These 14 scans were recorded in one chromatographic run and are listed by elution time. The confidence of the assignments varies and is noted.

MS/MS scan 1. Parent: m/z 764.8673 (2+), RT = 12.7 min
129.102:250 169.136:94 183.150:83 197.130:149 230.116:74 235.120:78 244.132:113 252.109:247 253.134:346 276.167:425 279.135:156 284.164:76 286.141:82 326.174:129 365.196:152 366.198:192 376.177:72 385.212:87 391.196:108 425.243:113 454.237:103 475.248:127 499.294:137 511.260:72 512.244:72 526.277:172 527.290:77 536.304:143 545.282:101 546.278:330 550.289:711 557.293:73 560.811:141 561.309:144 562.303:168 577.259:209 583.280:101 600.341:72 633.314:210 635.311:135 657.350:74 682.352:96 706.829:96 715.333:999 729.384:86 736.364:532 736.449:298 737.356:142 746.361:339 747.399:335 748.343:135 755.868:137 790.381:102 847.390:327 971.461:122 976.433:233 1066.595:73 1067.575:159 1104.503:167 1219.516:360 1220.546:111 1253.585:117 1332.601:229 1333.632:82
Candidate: VPLDQEGNVADDTR
Est. probability: 99%
Chemical formula: C62H101N19O26
Share of listed intensity explained: 36%
From protein: Phosphoglycerate kinase (pgk, A0A1M6C497)
Cleavage: one end was not made by the enzyme
Residues the ladder does not order: N8-V9, A10-D11, T13-R14
Peaks accounted for:
ion	m/z
a2	169.136
b2	197.130
y2	276.167
internal VAD	286.141
internal PLD	326.174
y3	391.196
b4	425.243
y5	577.259
b6	682.352
y13-17(2+)	706.829
y13(2+)	715.333
precursor-18(2+)	755.868
y7	790.381
y8	847.390
y9	976.433
y10	1104.503
y11	1219.516
b12	1253.585
y12	1332.601

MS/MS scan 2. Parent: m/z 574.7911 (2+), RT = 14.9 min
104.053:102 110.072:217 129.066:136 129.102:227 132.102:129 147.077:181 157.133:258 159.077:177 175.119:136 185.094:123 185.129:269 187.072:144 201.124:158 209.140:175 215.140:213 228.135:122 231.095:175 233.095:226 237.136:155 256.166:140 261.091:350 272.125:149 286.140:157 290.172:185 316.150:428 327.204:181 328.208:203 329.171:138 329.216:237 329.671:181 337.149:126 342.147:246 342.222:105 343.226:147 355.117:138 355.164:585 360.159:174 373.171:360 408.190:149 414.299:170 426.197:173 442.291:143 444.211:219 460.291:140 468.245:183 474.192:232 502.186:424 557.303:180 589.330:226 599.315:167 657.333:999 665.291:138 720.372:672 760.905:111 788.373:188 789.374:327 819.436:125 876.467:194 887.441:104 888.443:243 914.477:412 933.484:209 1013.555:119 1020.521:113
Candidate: GASGGVMESVVR
Est. probability: 90%
Chemical formula: C46H81N15O17S
Share of listed intensity explained: 15%
Cleavage: one end was not made by the enzyme
Residues the ladder does not order: G1-A2, S9-V11
Peaks accounted for:
ion	m/z
immonium M	104.053
b2	129.066
y1	175.119
y4	460.291
y5	589.330
y6	720.372
y7	819.436
y8	876.467
y9	933.484
y10	1020.521

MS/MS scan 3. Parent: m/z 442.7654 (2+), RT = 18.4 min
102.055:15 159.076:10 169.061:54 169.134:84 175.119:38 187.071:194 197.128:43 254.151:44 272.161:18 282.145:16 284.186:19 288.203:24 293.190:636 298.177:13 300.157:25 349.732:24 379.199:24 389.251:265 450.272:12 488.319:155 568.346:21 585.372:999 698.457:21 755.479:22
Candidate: EGLPVTIR
Est. probability: 99%
Chemical formula: C39H69N11O12
Share of listed intensity explained: 98%
Cleavage: one end was not made by the enzyme
Residues the ladder does not order: none
Peaks accounted for:
ion	m/z
a1	102.055
a2	159.076
b2-18	169.061
internal PV-28	169.134
y1	175.119
b2	187.071
internal PV	197.128
a3	272.161
b3-18	282.145
y5-18(2+)	284.186
y2	288.203
y5(2+)	293.190
internal PVT	298.177
b3	300.157
y6(2+)	349.732
b4-18	379.199
y3	389.251
y4	488.319
y5-17	568.346
y5	585.372
y6	698.457
y7	755.479

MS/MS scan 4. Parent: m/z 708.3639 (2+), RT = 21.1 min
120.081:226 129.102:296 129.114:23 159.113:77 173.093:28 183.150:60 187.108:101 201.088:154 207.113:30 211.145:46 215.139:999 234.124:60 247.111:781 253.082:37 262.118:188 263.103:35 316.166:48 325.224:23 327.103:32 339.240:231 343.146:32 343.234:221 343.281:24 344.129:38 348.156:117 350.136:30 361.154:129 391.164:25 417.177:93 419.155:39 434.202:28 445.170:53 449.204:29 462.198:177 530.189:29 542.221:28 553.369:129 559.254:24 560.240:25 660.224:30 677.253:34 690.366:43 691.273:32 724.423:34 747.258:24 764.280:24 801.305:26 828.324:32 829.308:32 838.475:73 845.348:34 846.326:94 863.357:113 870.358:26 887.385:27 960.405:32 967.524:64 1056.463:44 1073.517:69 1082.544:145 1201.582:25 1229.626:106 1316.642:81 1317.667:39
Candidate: VSFDENGNPIKPV
Est. probability: 99%
Chemical formula: C63H98N16O21
Share of listed intensity explained: 52%
Cleavage: one end was not made by the enzyme
Residues the ladder does not order: G7-N8, P12-V13
Peaks accounted for:
ion	m/z
immonium F	120.081
a2	159.113
internal PI-28	183.150
b2	187.108
internal PI	211.145
y2	215.139
internal FD	263.103
b3-18	316.166
y3-18	325.224
internal PIK	339.240
y3	343.234
internal SFD	350.136
b4	449.204
y5	553.369
b5-18	560.240
y7	724.423
y8	838.475
b8-18	845.348
b8-17	846.326
b8	863.357
b9	960.405
y9	967.524
b10-17	1056.463
y10	1082.544
b11	1201.582
y11	1229.626
y12	1316.642

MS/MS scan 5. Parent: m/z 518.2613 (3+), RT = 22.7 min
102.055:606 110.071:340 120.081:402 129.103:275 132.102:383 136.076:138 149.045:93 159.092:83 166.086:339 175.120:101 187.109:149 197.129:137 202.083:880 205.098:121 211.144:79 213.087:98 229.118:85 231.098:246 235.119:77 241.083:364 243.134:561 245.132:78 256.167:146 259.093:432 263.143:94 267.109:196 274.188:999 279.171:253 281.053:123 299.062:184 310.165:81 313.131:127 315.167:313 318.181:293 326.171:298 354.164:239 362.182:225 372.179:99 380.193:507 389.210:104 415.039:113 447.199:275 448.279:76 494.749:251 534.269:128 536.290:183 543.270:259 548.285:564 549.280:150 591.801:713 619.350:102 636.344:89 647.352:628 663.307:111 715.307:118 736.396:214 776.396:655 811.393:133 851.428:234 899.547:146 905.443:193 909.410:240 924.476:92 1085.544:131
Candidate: EELPPHNTVFDVR
Est. probability: 90%
Chemical formula: C69H105N19O22
Share of listed intensity explained: 32%
From protein: Aldehyde:ferredoxin oxidoreductase (SAMN02745218_01083, A0A1M4XGF2)
Cleavage: one end was not made by the enzyme
Residues the ladder does not order: P4-N7
Peaks accounted for:
ion	m/z
a1	102.055
immonium H	110.071
immonium F	120.081
y1	175.120
a2	231.098
b2-18	241.083
b2	259.093
y2	274.188
internal NTV	315.167
y5(2+)	318.181
b3-18	354.164
b3	372.179
y3	389.210
y9-17(2+)	534.269
y4	536.290
internal PHNTV	549.280
y6	736.396

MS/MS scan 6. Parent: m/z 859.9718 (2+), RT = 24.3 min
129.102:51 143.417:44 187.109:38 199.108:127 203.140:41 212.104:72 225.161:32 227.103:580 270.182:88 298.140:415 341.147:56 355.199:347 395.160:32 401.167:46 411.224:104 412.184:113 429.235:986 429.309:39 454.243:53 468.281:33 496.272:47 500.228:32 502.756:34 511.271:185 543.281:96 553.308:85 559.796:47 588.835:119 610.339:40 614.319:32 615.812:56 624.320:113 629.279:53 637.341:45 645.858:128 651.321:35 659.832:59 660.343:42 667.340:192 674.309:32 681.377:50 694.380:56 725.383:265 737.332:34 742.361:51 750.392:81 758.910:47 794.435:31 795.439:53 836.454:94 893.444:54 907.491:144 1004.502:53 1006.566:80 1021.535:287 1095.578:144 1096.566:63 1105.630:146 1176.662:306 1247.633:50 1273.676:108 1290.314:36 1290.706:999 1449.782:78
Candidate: VGLPEKPPSTVANPEAL
Est. probability: 99%
Chemical formula: C77H127N19O25
Share of listed intensity explained: 73%
From protein: CoB--CoM heterodisulfide reductase subunit C (SAMN02745218_02307, A0A1M5BTE5)
Cleavage: one end was not made by the enzyme
Residues the ladder does not order: V1-L3, P4-E5, P7-T10
Peaks accounted for:
ion	m/z
a2	129.102
internal PE-28	199.108
y2	203.140
internal NP	212.104
internal PE	227.103
b3	270.182
internal PEA	298.140
internal NPE	341.147
internal PEK	355.199
y4-18	411.224
internal ANPE	412.184
y4	429.235
a5	468.281
b5	496.272
y5	543.281
b11(2+)	553.308
b12(2+)	588.835
y6	614.319
b13-17(2+)	637.341
b13(2+)	645.858
b14(2+)	694.380
y14(2+)	725.383
b15-17(2+)	750.392
b15(2+)	758.910
b16(2+)	794.435
b10	1006.566
y11	1095.578
b11	1105.630
b12	1176.662
b13-17	1273.676
b13	1290.706
y14	1449.782

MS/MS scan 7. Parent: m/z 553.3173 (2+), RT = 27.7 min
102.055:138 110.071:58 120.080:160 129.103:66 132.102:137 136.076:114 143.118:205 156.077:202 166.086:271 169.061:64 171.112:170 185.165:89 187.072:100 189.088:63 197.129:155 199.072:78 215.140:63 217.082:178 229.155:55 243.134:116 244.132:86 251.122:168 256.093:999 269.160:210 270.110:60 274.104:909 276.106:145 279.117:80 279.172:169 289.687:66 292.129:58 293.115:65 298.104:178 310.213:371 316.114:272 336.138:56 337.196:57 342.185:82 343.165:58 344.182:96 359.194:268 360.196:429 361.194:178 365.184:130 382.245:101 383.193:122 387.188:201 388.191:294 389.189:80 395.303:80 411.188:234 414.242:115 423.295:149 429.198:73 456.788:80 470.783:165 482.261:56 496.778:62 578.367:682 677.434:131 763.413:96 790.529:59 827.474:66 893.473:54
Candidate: EGELVPVIIH
Est. probability: 99%
Chemical formula: C51H84N12O15
Share of listed intensity explained: 29%
From protein: Bacillopeptidase F (SAMN02745219_03208, A0A1M6LPT4)
Cleavage: one end was not made by the enzyme
Residues the ladder does not order: E1-G2, P6-V7
Peaks accounted for:
ion	m/z
a1	102.055
immonium H	110.071
y1	156.077
b2-18	169.061
b2	187.072
y2	269.160
y5(2+)	289.687
b3-18	298.104
internal LVP	310.213
b3	316.114
y3	382.245
b4-18	411.188
internal PVII	423.295
b4	429.198
y5	578.367
y6	677.434

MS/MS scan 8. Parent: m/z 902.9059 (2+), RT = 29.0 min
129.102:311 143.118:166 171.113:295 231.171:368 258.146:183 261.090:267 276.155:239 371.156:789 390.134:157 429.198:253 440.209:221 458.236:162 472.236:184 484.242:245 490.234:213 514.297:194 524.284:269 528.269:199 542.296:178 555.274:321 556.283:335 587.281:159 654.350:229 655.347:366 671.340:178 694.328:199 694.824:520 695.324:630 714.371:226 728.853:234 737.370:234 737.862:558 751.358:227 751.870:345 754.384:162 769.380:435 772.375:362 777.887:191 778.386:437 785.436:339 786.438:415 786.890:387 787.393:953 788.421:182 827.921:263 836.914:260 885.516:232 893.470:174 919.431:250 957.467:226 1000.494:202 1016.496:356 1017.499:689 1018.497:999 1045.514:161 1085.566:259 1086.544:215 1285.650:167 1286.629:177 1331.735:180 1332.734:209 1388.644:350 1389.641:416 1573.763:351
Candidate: MEEEAEKYFEEIEK as its M+1 isotope
Est. probability: 80%
Lower-ranked matches: something unlisted (20%)
Peaks accounted for:
ion	m/z
y1-18	129.102
y2-18	258.146
b2	261.090
y2	276.155
b3	390.134
y12(2+)	772.375
y7	957.467
y8	1085.566
y10	1285.650

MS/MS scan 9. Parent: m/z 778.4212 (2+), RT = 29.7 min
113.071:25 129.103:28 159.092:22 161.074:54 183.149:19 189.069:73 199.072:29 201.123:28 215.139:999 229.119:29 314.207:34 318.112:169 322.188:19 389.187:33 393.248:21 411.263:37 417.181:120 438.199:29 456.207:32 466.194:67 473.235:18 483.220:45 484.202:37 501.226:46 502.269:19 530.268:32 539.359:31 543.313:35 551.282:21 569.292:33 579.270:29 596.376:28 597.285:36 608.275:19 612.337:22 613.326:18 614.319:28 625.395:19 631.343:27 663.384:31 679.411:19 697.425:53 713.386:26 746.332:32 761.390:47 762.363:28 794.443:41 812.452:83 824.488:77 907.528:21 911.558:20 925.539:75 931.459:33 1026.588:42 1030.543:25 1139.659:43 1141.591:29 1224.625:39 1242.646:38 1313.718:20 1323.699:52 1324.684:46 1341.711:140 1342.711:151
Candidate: GMEVIDTGKPITVPV
Est. probability: 90%
Chemical formula: C69H118N16O22S
Share of listed intensity explained: 64%
Cleavage: one end was not made by the enzyme
Residues the ladder does not order: G1-M2, G8-K9, P10-I11, P14-V15
Peaks accounted for:
ion	m/z
a2	161.074
b2	189.069
internal TV	201.123
y2	215.139
internal EV	229.119
y3	314.207
b3	318.112
a4	389.187
internal PITV	411.263
b4	417.181
a5	502.269
b5	530.268
y6	625.395
b7	746.332
y9	911.558
b9	931.459
y10	1026.588
y11	1139.659
b11	1141.591
b12-18	1224.625
b12	1242.646
a13	1313.718
b13-18	1323.699
b13-17	1324.684
b13	1341.711
b13 isotope	1342.711

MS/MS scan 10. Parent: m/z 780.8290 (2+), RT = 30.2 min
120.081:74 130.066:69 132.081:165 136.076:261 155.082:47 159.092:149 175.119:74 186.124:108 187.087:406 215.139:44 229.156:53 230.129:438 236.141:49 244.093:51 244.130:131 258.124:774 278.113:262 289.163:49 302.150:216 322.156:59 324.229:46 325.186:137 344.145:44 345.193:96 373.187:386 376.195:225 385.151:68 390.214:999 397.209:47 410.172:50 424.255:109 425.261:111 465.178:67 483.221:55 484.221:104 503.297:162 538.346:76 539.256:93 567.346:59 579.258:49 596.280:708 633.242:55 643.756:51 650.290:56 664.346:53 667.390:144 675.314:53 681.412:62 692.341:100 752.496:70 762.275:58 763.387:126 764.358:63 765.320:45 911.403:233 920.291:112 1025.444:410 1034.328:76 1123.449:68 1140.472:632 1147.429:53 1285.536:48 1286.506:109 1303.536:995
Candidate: AWYDNEWGYSNR
Est. probability: 99%
Chemical formula: C71H89N19O22
Share of listed intensity explained: 51%
Cleavage: one end was not made by the enzyme
Residues the ladder does not order: A1-W2, E6-W7
Peaks accounted for:
ion	m/z
immonium Y	136.076
immonium W	159.092
y1	175.119
a2	230.129
internal NE	244.093
b2	258.124
y2	289.163
y3	376.195
internal WYD	465.178
y4	539.256
y5-17	579.258
y5	596.280
y10-17(2+)	643.756
b6-17	762.275
y7	911.403
y8	1025.444
y9-17	1123.449
y9	1140.472
y10-18	1285.536
y10-17	1286.506
y10	1303.536

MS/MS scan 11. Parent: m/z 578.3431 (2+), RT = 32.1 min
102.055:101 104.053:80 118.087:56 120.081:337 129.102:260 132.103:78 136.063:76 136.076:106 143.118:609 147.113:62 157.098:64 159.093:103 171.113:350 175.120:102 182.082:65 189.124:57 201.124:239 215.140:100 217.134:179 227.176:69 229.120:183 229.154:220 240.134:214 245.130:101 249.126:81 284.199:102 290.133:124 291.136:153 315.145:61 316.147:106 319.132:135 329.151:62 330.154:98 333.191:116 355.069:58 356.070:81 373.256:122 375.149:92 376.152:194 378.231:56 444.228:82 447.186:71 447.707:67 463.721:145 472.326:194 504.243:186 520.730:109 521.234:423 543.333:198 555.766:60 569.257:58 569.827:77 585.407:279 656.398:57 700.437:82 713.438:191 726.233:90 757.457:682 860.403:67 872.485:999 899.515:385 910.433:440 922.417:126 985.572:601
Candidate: GILDGDLVVVR
Est. probability: 99%
Chemical formula: C51H90N14O16
Share of listed intensity explained: 38%
Cleavage: one end was not made by the enzyme
Residues the ladder does not order: G1-I2
Peaks accounted for:
ion	m/z
a2	143.118
b2	171.113
y1	175.120
b3	284.199
y3	373.256
y4	472.326
precursor-17(2+)	569.827
y5	585.407
y6	700.437
y7	757.457
y8	872.485
y9	985.572

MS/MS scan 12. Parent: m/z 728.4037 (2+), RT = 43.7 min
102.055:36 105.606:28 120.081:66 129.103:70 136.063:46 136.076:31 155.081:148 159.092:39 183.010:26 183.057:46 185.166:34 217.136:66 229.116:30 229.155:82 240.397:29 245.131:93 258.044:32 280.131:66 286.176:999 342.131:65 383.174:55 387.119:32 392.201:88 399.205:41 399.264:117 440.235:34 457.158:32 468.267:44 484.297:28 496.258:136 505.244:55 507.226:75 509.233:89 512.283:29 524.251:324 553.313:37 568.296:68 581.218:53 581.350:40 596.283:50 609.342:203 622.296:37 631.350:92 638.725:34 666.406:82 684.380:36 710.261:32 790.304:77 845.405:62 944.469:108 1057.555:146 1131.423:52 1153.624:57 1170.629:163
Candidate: FDKNPGWVILPGL
Est. probability: 80%
Lower-ranked matches: something unlisted (20%)
Peaks accounted for:
ion	m/z
immonium F	120.081
immonium W	159.092
y3	286.176
y4	399.264
internal PGWV	440.235
b4	505.244
internal PGWVIL	666.406
b7	845.405
b8	944.469
b9	1057.555
b10-17	1153.624
b10	1170.629

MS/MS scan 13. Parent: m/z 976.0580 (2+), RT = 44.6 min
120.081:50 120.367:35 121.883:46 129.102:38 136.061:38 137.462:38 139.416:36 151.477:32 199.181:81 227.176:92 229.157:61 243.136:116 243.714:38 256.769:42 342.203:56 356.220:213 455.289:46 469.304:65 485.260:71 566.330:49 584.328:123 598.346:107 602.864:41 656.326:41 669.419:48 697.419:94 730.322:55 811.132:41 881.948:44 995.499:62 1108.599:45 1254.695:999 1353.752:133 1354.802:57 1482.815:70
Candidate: LLELEVPELQEGLVELK
Est. probability: 90%
Chemical formula: C89H151N19O29
Share of listed intensity explained: 70%
From protein: Transcription termination/antitermination protein NusA (nusA, A0A1M6B4K7)
Residues the ladder does not order: P7-K17
Peaks accounted for:
ion	m/z
y1-18	129.102
a2	199.181
b2	227.176
internal LE	243.136
internal LEV	342.203
b3	356.220
internal LVEL	455.289
b4	469.304
internal LELE	485.260
b5	598.346
a6	669.419
b6	697.419
y11	1254.695
y12	1353.752
y13	1482.815

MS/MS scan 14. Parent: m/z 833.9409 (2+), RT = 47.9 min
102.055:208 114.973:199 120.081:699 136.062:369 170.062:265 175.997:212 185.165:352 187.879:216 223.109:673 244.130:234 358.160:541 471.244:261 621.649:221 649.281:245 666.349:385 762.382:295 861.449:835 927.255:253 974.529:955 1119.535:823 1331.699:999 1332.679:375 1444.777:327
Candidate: VIPHEDGLLLEDIFG
Est. probability: 45%
Lower-ranked matches: VIPHEDGILLEDIFG (45%)
The I/L forms fit the peaks equally well.
Peaks accounted for for the leading candidate:
ion	m/z
immonium E	102.055
immonium F	120.081
a2	185.165
y2	223.109
internal LED	358.160
internal LLED	471.244
b12(2+)	666.349
b8	861.449
b9	974.529
b12	1331.699
b13	1444.777

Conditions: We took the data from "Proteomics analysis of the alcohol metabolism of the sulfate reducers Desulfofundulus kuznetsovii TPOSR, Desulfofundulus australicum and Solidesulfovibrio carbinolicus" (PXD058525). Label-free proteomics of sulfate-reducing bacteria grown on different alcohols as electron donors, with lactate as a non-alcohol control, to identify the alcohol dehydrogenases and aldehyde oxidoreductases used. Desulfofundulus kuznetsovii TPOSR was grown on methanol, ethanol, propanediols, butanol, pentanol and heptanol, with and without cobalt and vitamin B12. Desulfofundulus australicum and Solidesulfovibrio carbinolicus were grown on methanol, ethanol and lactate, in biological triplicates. Experimental condition: organism: Desulfofundulus kuznetsovii; strain: TPOSR; material: cells; genotype: wild type; treatment: electron donor: butanol; dose: 5 mM; medium: sulfate basal medium with cobalt and vitamin B12; time: mid-exponential phase; setting: 55 °C. The digesting enzyme was trypsin. Peptides were fragmented with HCD and the spectra were recorded on Orbitrap Exploris 480.